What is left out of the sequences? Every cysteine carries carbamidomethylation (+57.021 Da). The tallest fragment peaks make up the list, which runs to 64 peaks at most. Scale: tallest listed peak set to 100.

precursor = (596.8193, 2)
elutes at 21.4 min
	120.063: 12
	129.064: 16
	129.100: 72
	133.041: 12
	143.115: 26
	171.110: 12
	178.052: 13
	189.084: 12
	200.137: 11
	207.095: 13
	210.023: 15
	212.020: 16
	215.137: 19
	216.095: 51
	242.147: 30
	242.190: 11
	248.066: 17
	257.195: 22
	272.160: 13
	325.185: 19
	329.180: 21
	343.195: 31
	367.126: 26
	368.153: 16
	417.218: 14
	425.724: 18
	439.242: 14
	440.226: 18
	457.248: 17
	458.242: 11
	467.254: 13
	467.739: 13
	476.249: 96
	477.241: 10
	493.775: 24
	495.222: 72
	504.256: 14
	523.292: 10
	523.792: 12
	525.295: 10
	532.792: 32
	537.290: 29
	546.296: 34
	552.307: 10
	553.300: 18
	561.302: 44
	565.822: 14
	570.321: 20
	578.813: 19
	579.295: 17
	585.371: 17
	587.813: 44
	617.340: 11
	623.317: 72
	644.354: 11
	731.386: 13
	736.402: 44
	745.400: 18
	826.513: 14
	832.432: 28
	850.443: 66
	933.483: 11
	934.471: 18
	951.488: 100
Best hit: AGITNLKKCST (99%)
Formula: C49H89N15O17S
Calculated monoisotopic mass: 1191.6282 Da
Mass error: -3.4 ppm
Share of listed intensity explained: 71%
Backbone bonds with an ion: 10 of 10
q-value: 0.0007
Protein: Lactotransferrin (LTF, P02788)
Location: 688-698
Species: Homo sapiens
Precursor neutral mass: 1191.624 Da
Labelled peaks: y1 (120.063), b2 (129.064), immonium C(cam) (133.041), y2-H2O (189.084), y2 (207.095), IT internal (215.137), TN internal (216.095), b3 (242.147), KK internal (257.195), GIT internal (272.160), b4-H2O (325.185), ITN internal (329.180), b4 (343.195), y3 (367.126), y7-NH3 2+ (417.218), y7 2+ (425.724), y8-NH3 2+ (467.739), y8 2+ (476.249), b9 2+ (493.775), y4 (495.222), KKCS internal (504.256), y9-H2O 2+ (523.792), y9 2+ (532.792), b10 2+ (537.290), b6-H2O (552.307), b6-NH3 (553.300), y10 2+ (561.302), b6 (570.321), p-H2O 2+ (587.813), y5 (623.317), y6 (736.402), b8 (826.513), y7-H2O (832.432), y7 (850.443), y8-H2O (933.483), y8-NH3 (934.471), y8 (951.488)

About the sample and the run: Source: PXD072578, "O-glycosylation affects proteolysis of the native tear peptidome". Source organism: Homo sapiens. Experimental condition: material: tear fluid; extract: endogenous peptides (10 kDa filtrate). A protease was not used on the sample before the peptides were measured. Setup: Orbitrap Eclipse, HCD.